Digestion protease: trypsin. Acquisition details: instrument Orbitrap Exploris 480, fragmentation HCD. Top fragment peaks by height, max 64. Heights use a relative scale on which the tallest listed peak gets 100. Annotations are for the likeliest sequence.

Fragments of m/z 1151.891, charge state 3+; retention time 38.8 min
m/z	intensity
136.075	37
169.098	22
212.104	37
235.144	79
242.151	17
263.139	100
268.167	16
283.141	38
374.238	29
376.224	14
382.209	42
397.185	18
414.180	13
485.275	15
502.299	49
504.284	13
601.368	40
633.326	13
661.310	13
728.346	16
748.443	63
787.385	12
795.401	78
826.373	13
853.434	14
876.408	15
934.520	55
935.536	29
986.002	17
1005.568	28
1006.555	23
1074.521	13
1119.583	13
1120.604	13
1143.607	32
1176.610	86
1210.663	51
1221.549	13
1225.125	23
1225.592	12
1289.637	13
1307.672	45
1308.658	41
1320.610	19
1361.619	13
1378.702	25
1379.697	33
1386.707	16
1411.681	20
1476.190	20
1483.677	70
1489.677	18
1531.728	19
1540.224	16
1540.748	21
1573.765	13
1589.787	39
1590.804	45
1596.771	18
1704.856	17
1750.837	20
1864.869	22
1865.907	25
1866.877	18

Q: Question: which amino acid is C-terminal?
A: K, that is, lysine.

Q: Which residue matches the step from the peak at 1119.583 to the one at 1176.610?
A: Difference 57.027, in line with glycine (G) (residue mass 57.021).

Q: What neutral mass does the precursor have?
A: Result 3452.651 Da; calc: (m/z − 1.00728) × 3.

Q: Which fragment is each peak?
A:
* 374.238 = y3
* 502.299 = y4
* 601.368 = y5
* 748.443 = y6
* 934.520 = y7
* 1005.568 = y8
* 1119.583 = y9
* 1176.610 = y10
* 1307.672 = y11
* 1378.702 = y12
* 1589.787 = y14
* 795.401 = y14++
* 986.002 = y18++
* 263.139 = b2
* 376.224 = b3
* 504.284 = b4
* 633.326 = b5
* 1320.610 = b11
* 1483.677 = b12
* 826.373 = b14++
* 1750.837 = b15
* 1864.869 = b16
* 485.275 = y4-NH3
* 1531.728 = b27-H2O++
* 235.144 = a2
* 169.098 = int PA
* 212.104 = int NP
* 242.151 = int IQ
* 268.167 = int PAV
* 283.141 = int PNA
* 382.209 = int PAVN
* 397.185 = int NPNA
* 414.180 = int PNAM
* 136.075 = immonium Y
* 1379.697 = y12 M+1

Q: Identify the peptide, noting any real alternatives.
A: YVIQEDEEGRTYPAVNPNAMGNAWFVQNLK
Probability: 99%

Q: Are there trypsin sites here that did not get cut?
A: Number missed: 1, directly after R10.

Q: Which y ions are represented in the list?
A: y3, y4, y5, y6, y7, y8, y9, y10, y11, y12, y14 and y18.

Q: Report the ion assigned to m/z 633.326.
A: Assignment for m/z 633.326: b5, i.e. the first 5 residues (YVIQE), charge 1+.